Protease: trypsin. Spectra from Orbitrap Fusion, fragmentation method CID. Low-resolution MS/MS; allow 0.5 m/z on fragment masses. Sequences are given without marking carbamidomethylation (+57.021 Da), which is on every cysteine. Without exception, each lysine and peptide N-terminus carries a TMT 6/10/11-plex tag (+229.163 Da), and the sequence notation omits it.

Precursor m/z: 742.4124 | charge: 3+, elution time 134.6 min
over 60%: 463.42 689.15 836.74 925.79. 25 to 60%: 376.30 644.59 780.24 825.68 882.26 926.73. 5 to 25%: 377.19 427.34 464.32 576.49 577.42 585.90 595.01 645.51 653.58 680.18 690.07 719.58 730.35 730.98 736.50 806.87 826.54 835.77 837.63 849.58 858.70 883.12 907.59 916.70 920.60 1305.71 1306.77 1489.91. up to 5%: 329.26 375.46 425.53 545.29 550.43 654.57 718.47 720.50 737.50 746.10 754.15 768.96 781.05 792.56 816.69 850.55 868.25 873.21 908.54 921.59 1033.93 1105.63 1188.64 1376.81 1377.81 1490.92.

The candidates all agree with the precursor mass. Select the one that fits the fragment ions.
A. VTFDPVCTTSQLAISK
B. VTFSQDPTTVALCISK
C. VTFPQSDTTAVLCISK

(B)
Matched b and y ion counts: 6 for A, 16 for B and 11 for C.

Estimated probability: 0.99
Peak labels: b(1) (329.26) | y(1) (376.30) | y(1) isotope (377.19) | y(5)^2 (425.53) | y(2) (463.42) | y(2) isotope (464.32) | y(3) (576.49) | b(9)-18^2 (595.01) | b(10)-18^2 (644.59) | b(10)^2 (653.58) | b(11)-18^2 (680.18) | b(11)^2 (689.15) | y(4)-18 (718.47) | y(4) (736.50) | y(4) isotope (737.50) | b(5) (792.56) | b(13)^2 (825.68) | y(5) (849.58) | y(5) isotope (850.55) | b(14)-18^2 (873.21) | b(14)^2 (882.26) | b(6) (907.59) | b(6) isotope (908.54) | b(15)-18^2 (916.70) | y(6) (920.60) | y(6) isotope (921.59) | b(15)^2 (925.79) | b(8) (1105.63) | b(9)-18 (1188.64) | b(10) (1305.71) | b(10) isotope (1306.77) | b(11) (1376.81) | b(11) isotope (1377.81) | b(12) (1489.91) | b(12) isotope (1490.92)